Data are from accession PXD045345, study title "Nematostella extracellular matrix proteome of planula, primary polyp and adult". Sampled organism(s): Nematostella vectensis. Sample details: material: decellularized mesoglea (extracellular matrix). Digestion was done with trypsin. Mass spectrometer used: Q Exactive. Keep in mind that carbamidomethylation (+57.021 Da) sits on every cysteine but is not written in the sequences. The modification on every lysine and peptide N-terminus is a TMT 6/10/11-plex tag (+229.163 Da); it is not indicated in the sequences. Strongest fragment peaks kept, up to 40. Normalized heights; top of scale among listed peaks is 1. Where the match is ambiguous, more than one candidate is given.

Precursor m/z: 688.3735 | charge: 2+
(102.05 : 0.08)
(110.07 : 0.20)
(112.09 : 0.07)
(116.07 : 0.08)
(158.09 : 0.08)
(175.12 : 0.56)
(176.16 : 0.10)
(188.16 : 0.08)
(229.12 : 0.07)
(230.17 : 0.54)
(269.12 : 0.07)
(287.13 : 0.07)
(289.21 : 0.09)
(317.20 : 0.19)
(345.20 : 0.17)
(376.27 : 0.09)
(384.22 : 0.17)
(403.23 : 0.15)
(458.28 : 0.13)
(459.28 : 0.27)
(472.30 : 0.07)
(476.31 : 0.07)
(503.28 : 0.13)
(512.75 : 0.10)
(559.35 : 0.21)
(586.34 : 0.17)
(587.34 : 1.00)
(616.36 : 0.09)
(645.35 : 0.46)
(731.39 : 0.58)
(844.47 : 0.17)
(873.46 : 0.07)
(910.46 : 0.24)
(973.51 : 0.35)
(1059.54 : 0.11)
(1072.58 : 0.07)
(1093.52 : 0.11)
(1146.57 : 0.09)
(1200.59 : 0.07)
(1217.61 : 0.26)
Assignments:
m/z 102.05: E immonium
m/z 112.09: R-NH3 immonium
m/z 158.09: y1-NH3
m/z 175.12: y1
m/z 229.12: int ID
m/z 230.17: intact tag
m/z 287.13: y2-NH3
m/z 289.21: a1
m/z 317.20: b1
m/z 403.23: y3
m/z 503.28: b2
m/z 616.36: b3
m/z 645.35: y5
m/z 731.39: b4
m/z 844.47: b5
m/z 873.46: y7
m/z 973.51: b6
m/z 1059.54: y8
m/z 1072.58: b7
Ranking:
#1 SWIDLEVER [0.99]
Molecular formula: C59[13C]4H99N14[15N]O19 | Calculated mass: 1374.7346 Da | Mass error: -1.6 ppm | Share of listed intensity explained: 51% | Protein match: Uncharacterized protein (NEMVEDRAFT_v1g241286, A7RX50) | Position in protein: 773-781 | Taxon: Nematostella vectensis